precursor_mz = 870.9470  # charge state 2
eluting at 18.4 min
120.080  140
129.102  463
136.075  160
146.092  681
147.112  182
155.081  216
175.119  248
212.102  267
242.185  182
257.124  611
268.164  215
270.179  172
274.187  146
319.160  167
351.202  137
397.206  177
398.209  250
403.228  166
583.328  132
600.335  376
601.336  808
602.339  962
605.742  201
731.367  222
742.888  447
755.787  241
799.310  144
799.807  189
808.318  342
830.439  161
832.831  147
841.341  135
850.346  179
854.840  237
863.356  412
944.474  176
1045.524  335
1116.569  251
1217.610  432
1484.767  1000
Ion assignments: 175.119 = y1 +R, 274.187 = y2 +V, 403.228 = y3 +E, 731.367 = y6 +NVD, 830.439 = y7 +V, 944.474 = y8 +N, 1045.524 = y9 +T, 1116.569 = y10 +A, 1217.610 = y11 +T, 1484.767 = y14 +PGL, 742.888 = y14++, 257.124 = b2 +(cam)-AQ, 268.164 = int PGL
Hits: {"(cam)-AQPGLTATNVNVDEVR": "65%"}
Precursor neutral mass: 1739.879 Da

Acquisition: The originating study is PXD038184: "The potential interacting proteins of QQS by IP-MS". Organism of origin: Arabidopsis thaliana. Sample details: material: anthers; time: flower stage 12-15; extract: immunoprecipitate. The digesting enzyme was trypsin. Setup: LTQ, HCD.